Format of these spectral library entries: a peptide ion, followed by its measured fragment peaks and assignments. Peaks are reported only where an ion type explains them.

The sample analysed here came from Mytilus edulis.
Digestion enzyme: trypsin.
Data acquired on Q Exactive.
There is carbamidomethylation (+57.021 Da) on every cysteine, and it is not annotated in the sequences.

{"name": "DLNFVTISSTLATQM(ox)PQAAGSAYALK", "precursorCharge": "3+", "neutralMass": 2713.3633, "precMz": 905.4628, "peaks": [[187.143,5,"internal TI-CO"],[201.123,35,"a2"],[215.138,5,"internal TI"],[226.118,7,"internal PQ"],[229.117,19,"b2"],[230.112,8,"internal TQ"],[234.123,12,"internal NF-CO"],[260.196,6,"y2"],[262.118,8,"internal NF"],[297.154,6,"internal PQA"],[331.234,9,"y3"],[343.160,49,"b3"],[361.184,7,"internal NFV"],[462.233,14,"a4"],[490.227,30,"b4"],[494.298,9,"y4"],[538.790,9,"y11++"],[561.301,5,"a5"],[565.333,5,"y5"],[589.295,10,"b5"],[652.362,5,"y6"],[672.333,8,"b6-H2O"],[709.386,25,"y7"],[780.423,22,"y8"],[785.422,7,"b7-H2O"],[851.460,23,"y9"],[1076.571,100,"y11"],[1159.610,7,"y12-CH4SO"],[1223.605,16,"y12"],[1351.663,5,"y13"],[1452.710,11,"y14"],[1459.742,6,"y15-CH4SO"],[1523.740,7,"y15"],[1524.745,9,"y15 isotope"]]}
How sure: 0.99

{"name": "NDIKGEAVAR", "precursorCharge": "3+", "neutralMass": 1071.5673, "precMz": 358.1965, "peaks": [[84.045,20,"immonium E-H2O"],[84.081,86,"immonium K-NH3"],[86.097,100,"immonium L/I"],[87.055,25,"a1"],[88.039,15,"immonium D"],[102.055,14,"immonium E"],[112.087,7,"immonium R-NH3"],[158.092,15,"y1-NH3"],[175.118,79,"y1"],[229.129,14,"y2-NH3"],[246.155,90,"y2"],[258.108,6,"internal GEA"],[345.223,44,"y3"],[365.714,24,"y7++"],[399.234,12,"y4-NH3"],[416.260,73,"y4"],[545.297,6,"y5"],[602.324,57,"y6"],[730.421,12,"y7"]]}
How sure: 0.99

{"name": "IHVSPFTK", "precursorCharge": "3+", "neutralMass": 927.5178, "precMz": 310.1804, "peaks": [[70.066,100,"immonium P"],[72.081,16,"immonium V"],[74.060,11,"y1++"],[84.081,52,"immonium K-NH3"],[86.097,64,"immonium L/I"],[101.107,3,"immonium K"],[110.071,30,"immonium H"],[120.081,79,"immonium F"],[129.102,42,"y1-H2O"],[130.086,31,"y1-NH3"],[147.113,39,"y1"],[209.140,4,"internal HV-CO"],[221.128,7,"internal FT-CO"],[223.155,7,"a2"],[230.150,8,"y2-H2O"],[237.134,8,"internal HV"],[246.644,5,"y4++"],[248.160,30,"y2"],[249.123,3,"internal FT"],[251.150,41,"b2"],[306.155,5,"internal HVS-H2O"],[324.166,4,"internal HVS"],[350.218,19,"b3"],[377.218,3,"y3-H2O"],[395.227,13,"y3"],[419.240,10,"b4-H2O"],[437.250,22,"b4"],[492.281,3,"y4"]]}
How sure: 0.99